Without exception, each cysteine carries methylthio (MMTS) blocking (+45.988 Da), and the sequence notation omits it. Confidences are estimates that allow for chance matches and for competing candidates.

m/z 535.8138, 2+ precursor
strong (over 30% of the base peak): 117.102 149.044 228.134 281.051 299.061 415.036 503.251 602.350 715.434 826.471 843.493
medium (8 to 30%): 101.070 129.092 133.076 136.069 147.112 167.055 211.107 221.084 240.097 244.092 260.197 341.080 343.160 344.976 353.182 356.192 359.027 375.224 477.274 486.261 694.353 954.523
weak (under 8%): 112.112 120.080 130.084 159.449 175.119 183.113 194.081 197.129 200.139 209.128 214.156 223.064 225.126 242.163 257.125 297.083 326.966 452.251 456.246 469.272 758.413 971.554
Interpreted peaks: Imm-Q at 101.070, y1 at 147.112, a2 at 200.139, b2-NH3 at 211.107, b2 at 228.134, QD internal at 244.092, QQ internal at 257.125, y2 at 260.197, VQD internal at 343.160, b3 at 356.192, y3 at 375.224, b4-NH3 at 452.251, LVQD internal at 456.246, b4 at 469.272, y8-H2O 2+ at 477.274, y5 at 602.350, y6 at 715.434, y7-NH3 at 826.471, y7 at 843.493, y8-NH3 at 954.523, y8 at 971.554
Best candidate: VQQLVQDLK
Probability correct: 0.99
Other candidates: none
Chemical formula: C47H83N13O15
Error: -0.1 ppm
Backbone bonds with an ion: 7 of 8
Protein's organism: Homo sapiens
Neutral mass: 1069.613 Da

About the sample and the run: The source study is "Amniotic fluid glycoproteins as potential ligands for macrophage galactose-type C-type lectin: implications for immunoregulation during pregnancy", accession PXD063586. Sample from Homo sapiens. Experimental condition: material: amniotic fluid. Proteolysis was carried out with trypsin. Acquisition instrument: Orbitrap Exploris 480.